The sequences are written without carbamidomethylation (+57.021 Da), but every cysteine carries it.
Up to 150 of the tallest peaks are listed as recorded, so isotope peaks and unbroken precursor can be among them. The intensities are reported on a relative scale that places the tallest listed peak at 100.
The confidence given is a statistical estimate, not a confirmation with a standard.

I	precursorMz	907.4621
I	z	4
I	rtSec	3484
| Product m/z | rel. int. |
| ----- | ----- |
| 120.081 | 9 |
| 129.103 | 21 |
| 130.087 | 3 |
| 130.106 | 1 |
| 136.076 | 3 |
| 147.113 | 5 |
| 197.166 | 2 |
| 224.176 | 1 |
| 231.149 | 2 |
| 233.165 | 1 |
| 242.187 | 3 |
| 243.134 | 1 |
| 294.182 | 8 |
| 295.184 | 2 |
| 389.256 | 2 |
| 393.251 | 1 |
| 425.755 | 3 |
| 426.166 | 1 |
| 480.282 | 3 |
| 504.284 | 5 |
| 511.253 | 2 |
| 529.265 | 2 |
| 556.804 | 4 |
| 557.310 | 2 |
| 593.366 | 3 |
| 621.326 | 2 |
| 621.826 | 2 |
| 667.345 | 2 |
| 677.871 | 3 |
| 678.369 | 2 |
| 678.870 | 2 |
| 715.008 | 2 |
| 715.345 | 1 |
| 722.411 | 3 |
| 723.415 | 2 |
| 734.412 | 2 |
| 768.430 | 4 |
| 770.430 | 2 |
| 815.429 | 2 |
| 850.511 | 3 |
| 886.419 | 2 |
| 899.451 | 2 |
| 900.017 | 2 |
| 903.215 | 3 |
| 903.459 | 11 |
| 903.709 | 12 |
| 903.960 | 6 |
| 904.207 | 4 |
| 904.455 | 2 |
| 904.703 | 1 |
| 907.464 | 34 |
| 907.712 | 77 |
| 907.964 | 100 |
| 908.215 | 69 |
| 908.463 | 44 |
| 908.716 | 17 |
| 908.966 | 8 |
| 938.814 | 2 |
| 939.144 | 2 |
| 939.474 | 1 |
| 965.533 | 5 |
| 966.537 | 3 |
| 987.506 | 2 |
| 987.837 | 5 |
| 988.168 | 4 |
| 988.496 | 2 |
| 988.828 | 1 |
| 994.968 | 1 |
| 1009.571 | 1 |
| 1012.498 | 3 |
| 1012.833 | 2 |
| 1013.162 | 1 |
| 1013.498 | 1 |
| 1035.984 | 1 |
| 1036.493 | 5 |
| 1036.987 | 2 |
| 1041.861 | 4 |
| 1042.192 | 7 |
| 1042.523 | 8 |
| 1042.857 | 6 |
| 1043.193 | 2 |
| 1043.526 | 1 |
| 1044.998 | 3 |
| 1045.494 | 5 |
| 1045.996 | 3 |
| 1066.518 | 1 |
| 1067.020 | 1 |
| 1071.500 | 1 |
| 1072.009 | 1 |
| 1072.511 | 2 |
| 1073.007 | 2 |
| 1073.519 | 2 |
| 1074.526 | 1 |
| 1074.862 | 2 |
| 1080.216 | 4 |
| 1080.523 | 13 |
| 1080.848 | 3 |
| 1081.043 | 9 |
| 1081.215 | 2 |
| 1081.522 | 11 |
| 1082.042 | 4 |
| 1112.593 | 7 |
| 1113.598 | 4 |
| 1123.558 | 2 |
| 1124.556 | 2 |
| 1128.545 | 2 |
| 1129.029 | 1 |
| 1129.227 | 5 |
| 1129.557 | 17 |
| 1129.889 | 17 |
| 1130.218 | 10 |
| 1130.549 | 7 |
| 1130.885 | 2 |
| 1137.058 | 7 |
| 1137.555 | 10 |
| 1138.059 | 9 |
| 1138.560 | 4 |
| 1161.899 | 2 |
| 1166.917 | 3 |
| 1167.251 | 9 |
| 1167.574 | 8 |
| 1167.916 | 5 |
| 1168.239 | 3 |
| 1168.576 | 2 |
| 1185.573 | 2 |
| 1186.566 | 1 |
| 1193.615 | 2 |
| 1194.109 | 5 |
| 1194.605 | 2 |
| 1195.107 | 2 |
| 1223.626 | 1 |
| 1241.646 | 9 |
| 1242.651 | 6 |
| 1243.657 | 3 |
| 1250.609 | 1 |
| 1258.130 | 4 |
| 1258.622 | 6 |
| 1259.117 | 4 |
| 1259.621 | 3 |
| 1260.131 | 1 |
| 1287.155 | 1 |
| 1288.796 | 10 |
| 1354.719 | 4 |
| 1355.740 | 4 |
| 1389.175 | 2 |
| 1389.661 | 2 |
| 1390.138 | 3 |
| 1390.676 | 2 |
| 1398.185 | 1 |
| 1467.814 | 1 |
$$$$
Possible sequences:
1. KLFDYFNQEVFRDNNGTALLEFDKELSVFK 99%
Modified residues: none; Monoisotopic mass: 3625.8093 Da; Precursor error: +2.8 ppm; Share of listed intensity explained: 75%; Bond coverage: 19 of 29; Protein's organism: Homo sapiens; Residues the ladder does not order: F6-E9, V10-T17
Ion assignments:
ion	m/z
y1 +K	147.113
y2 +F	294.182
y3 +V	393.251
y4 +S	480.282
y5 +L	593.366
y6 +E	722.411
y7 +K	850.511
y7(2+)	425.755
y8 +D	965.533
y9 +F	1112.593
y9(2+)	556.804
y10 +E	1241.646
y10(2+)	621.326
y11 +L	1354.719
y11(2+)	677.871
y12 +L	1467.814
y12(2+)	734.412
y25(3+)	987.506
y26(3+) +Y	1041.861
y27(3+) +D	1080.216
y28(3+) +F	1129.227
y29(3+) +L	1166.917
b2 +KL	242.187
b3 +F	389.256
b4 +D	504.284
b5 +Y	667.345
b9	1185.573
b17(2+)	1044.998
b18(2+) +A	1080.523
b19(2+) +L	1137.058
b20(2+) +L	1193.615
b21(2+) +E	1258.130
b23(2+) +FD	1389.175
y1-H2O	129.103
y1-NH3	130.087
y10-H2O	1223.626
y24-H2O(2+)	1398.185
b2-H2O	224.176
b17-H2O(2+)	1035.984
b17-NH3(2+)	1036.493
b18-H2O(2+)	1071.500
b19-NH3(2+)	1128.545
parent-NH3(4+)	903.215
parent(4+)	907.464
internal LE	243.134
internal FDY	426.166
imm F	120.081
imm Y	136.076
y1-H2O 13C	130.106
y2 13C	295.184
y9(2+) 13C	557.310
y10(2+) 13C	621.826
y11(2+) 13C	678.369
y11(2+) 13C2	678.870
y6 13C	723.415
parent-NH3(4+) 13C	903.459
parent-NH3(4+) 13C2	903.709
parent-NH3(4+) 13C3	903.960
parent(4+) 13C	907.712
parent(4+) 13C2	907.964
parent(4+) 13C3	908.215
y8 13C	966.537
y25(3+) 13C	987.837
y25(3+) 13C2	988.168
y25(3+) 13C3	988.496
b17-NH3(2+) 13C	1036.987
y26(3+) 13C	1042.192
y26(3+) 13C2	1042.523
y26(3+) 13C3	1042.857
b17(2+) 13C	1045.494
b17(2+) 13C2	1045.996
b18-H2O(2+) 13C	1072.009
b18-H2O(2+) 13C2	1072.511
b18-H2O(2+) 13C3	1073.007
y9 13C	1113.598
y28(3+) 13C	1129.557
y28(3+) 13C2	1129.889
y28(3+) 13C3	1130.218
b19(2+) 13C	1137.555
b19(2+) 13C2	1138.059
b19(2+) 13C3	1138.560
y29(3+) 13C	1167.251
b20(2+) 13C	1194.109
b20(2+) 13C2	1194.605
b20(2+) 13C3	1195.107
y10 13C	1242.651
y10 13C2	1243.657
b21(2+) 13C	1258.622
b21(2+) 13C2	1259.117
b21(2+) 13C3	1259.621

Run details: Organism of origin: Homo sapiens. Proteins were cut into peptides with trypsin. Fragmented by HCD.